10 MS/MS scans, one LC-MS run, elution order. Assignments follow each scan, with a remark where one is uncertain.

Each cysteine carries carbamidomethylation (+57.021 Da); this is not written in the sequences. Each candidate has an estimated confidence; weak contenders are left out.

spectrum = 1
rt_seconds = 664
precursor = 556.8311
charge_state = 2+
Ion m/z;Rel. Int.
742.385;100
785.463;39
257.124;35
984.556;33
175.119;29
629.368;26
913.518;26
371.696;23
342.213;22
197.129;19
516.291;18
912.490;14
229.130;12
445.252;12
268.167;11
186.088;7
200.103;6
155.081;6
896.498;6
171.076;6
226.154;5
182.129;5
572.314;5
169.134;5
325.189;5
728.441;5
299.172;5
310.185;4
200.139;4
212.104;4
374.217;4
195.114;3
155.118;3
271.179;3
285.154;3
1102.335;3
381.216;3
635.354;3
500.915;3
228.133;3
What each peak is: 175.119 = y1 | 182.129 = b2-H2O | 186.088 = int. QG | 200.103 = int. AQ | 200.139 = b2 | 229.130 = y2-NH3 | 257.124 = int. AQG | 285.154 = int. QGV | 310.185 = b3-H2O | 374.217 = y3 | 445.252 = y4 | 516.291 = y5 | 629.368 = y6 | 728.441 = y7 | 785.463 = y8 | 896.498 = y9-NH3 | 913.518 = y9 | 984.556 = y10
Candidate peptides:
  KAQGVLAAQAR	0.99
Chemical formula: C47H85N17O14

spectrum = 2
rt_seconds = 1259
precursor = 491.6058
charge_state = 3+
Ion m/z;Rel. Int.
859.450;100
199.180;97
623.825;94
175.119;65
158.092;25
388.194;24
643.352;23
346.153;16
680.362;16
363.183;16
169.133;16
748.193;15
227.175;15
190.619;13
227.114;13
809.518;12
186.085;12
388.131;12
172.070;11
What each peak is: 158.092 = y1-NH3 | 175.119 = y1 | 199.180 = a2 | 227.175 = b2 | 346.153 = y3-NH3 | 363.183 = y3 | 388.194 = int. SGSR | 623.825 = y12++ | 680.362 = y13++ | 859.450 = y8
Candidate peptides:
  LLSGSRPVTQAGMR	0.90
Chemical formula: C61H109N21O19S

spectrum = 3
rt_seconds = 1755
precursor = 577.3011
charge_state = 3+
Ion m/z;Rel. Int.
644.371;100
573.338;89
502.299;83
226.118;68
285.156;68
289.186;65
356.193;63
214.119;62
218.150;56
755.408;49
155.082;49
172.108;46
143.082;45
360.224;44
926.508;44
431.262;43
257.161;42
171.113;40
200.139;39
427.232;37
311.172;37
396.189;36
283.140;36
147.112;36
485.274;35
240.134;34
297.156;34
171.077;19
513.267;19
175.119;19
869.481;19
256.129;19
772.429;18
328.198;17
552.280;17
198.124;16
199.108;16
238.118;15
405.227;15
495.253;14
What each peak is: 143.082 = int. AA | 147.112 = y1 | 155.082 = int. GP | 171.113 = int. PT-CO | 198.124 = int. PQ-CO | 199.108 = int. PT | 200.139 = y2-H2O | 214.119 = int. GVG | 218.150 = y2 | 226.118 = int. PQ | 238.118 = int. PTG-H2O | 256.129 = int. PTG | 283.140 = int. GPQ | 285.156 = int. AAAA | 289.186 = y3 | 297.156 = int. PQA | 311.172 = int. GVGP | 360.224 = y4 | 431.262 = y5 | 485.274 = y6-NH3 | 502.299 = y6 | 513.267 = int. PTGTGV | 573.338 = y7 | 644.371 = y8 | 755.408 = y9-NH3 | 772.429 = y9 | 869.481 = y10 | 926.508 = y11
Candidate peptides:
  AGYPTGTGVGPQAAAAAAAK	0.99
Chemical formula: C75H120N22O25

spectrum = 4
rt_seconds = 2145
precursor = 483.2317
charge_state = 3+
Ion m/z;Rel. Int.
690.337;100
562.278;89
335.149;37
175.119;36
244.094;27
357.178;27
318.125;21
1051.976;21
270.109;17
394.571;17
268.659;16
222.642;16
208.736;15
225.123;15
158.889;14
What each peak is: 175.119 = y1 | 244.094 = int. DQ | 318.125 = y2-NH3 | 335.149 = y2 | 357.178 = b4 | 562.278 = y5 | 690.337 = y7
Candidate peptides:
  GALDQLCGAGGLCR	0.90
Chemical formula: C57H98N20O20S2

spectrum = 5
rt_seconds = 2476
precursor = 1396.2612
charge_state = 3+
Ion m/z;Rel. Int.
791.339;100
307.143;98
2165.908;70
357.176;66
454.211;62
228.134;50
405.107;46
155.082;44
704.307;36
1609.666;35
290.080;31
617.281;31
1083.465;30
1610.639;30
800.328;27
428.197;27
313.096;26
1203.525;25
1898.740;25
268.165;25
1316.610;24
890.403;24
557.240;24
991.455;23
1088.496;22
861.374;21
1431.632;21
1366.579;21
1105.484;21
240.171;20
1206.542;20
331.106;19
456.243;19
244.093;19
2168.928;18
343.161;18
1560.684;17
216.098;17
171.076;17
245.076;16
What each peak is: 155.082 = int. PG | 216.098 = int. SQ | 228.134 = b2 | 244.093 = int. NE | 245.076 = int. ED | 268.165 = int. IPG | 290.080 = int. CE | 307.143 = y2 | 343.161 = int. NEV | 357.176 = b3 | 405.107 = int. CED | 428.197 = int. PGIC | 454.211 = y3 | 456.243 = b4 | 557.240 = int. PGICE | 617.281 = y4 | 704.307 = y5 | 791.339 = y6 | 890.403 = y7 | 991.455 = y8 | 1083.465 = y19++ | 1088.496 = b9 | 1105.484 = y9 | 1203.525 = b10 | 1206.542 = y10 | 1316.610 = b11 | 1366.579 = y11 | 1431.632 = b12 | 1560.684 = b13 | 1609.666 = y14 | 1898.740 = y16 | 2165.908 = y19
Candidate peptides:
  LNEVSQKCEDIDECSTIPGICEGGECTNTVSSYFCK	0.99
Chemical formula: C170H268N46O67S5

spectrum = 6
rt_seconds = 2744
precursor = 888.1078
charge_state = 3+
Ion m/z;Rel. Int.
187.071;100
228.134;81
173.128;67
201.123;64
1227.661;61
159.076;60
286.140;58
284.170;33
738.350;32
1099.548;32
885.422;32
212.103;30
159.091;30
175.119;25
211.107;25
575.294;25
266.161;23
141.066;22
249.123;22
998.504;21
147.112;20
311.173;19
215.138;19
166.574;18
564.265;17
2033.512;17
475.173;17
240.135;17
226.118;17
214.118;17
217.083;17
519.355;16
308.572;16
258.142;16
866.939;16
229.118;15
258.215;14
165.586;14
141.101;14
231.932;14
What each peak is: 147.112 = y1 | 159.076 = a2 | 173.128 = int. TV-CO | 187.071 = b2 | 201.123 = int. TV | 211.107 = int. EV-H2O | 215.138 = int. TL | 217.083 = int. DT | 228.134 = int. VQ | 229.118 = int. EV | 249.123 = int. TF | 258.142 = a3 | 266.161 = y2-H2O | 284.170 = y2 | 286.140 = b3 | 575.294 = y5 | 738.350 = y6 | 885.422 = y7 | 998.504 = y8 | 1099.548 = y9 | 1227.661 = y10
Candidate peptides:
  GEVQTVTFDTEEVKTLFYGSFHK	0.90
Chemical formula: C122H180N28O39

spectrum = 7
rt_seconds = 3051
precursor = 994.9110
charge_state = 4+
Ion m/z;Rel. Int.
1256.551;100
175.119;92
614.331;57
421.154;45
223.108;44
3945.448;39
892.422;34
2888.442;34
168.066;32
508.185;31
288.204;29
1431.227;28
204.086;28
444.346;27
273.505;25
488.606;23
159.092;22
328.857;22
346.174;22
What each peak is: 159.092 = immonium W | 175.119 = y1 | 288.204 = y2 | 421.154 = b3 | 508.185 = b4 | 614.331 = y4 | 892.422 = y6 | 1256.551 = y9
Candidate peptides:
  CPYSCWLTTEYPGHYGEEMDMISYNYDYYIR	0.60

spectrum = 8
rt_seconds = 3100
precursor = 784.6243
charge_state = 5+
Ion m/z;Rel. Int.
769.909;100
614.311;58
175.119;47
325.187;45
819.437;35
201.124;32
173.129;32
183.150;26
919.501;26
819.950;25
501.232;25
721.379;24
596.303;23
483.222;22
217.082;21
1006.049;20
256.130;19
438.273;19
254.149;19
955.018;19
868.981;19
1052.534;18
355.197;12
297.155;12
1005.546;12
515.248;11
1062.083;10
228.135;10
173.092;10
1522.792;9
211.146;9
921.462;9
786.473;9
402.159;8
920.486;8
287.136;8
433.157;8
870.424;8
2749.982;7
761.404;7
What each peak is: 173.092 = int. TA | 173.129 = int. IS-CO | 175.119 = y1 | 183.150 = int. IP-CO | 201.124 = int. IS | 211.146 = int. IP | 217.082 = int. SE | 228.135 = int. IN | 287.136 = int. GSAA | 297.155 = b4-H2O | 325.187 = int. PIN | 433.157 = int. SETD | 438.273 = int. IPIN | 483.222 = b6-H2O | 501.232 = b6 | 596.303 = b7-H2O | 614.311 = b7 | 721.379 = y12++ | 761.404 = y13-NH3++ | 769.909 = y13++ | 786.473 = y6 | 819.437 = y14++ | 868.981 = y15++ | 919.501 = y16++ | 920.486 = b10-H2O | 921.462 = b10-NH3 | 955.018 = y17++ | 1005.546 = y18++ | 1006.049 = y18++ isotope | 1062.083 = y19++
Candidate peptides:
  VGSAADIPINISETDLSLLTATVVPPSGREEPCLLKR	0.90
Chemical formula: C170H288N46O57S

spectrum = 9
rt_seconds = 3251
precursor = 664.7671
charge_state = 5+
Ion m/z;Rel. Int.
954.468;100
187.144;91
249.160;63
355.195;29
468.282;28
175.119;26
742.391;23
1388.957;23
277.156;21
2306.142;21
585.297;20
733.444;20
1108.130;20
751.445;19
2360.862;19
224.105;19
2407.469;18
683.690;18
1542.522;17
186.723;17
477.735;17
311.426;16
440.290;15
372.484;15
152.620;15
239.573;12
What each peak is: 175.119 = y1 | 355.195 = b4 | 440.290 = a5 | 468.282 = b5 | 477.735 = y7++ | 742.391 = y5 | 751.445 = b8 | 954.468 = y7
Candidate peptides:
  LPSGLPVSLLTLYLDNNKISNIPDEYFKR	0.60

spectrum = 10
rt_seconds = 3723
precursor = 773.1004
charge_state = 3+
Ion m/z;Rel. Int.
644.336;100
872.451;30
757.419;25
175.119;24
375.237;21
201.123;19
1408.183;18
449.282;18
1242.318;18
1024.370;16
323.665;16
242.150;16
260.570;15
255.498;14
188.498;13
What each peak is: 175.119 = y1 | 201.123 = int. VT | 242.150 = int. LQ | 375.237 = y3 | 644.336 = y6 | 757.419 = y7 | 872.451 = y8
Candidate peptides:
  VKEFIVDILQFLDIGPDVTR	0.90
Chemical formula: C108H173N25O31

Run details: Sample organism: Homo sapiens. Sample conditions: clinical group: healthy. Peptides were generated by digestion with trypsin. Instrument = Q Exactive; fragmentation = HCD.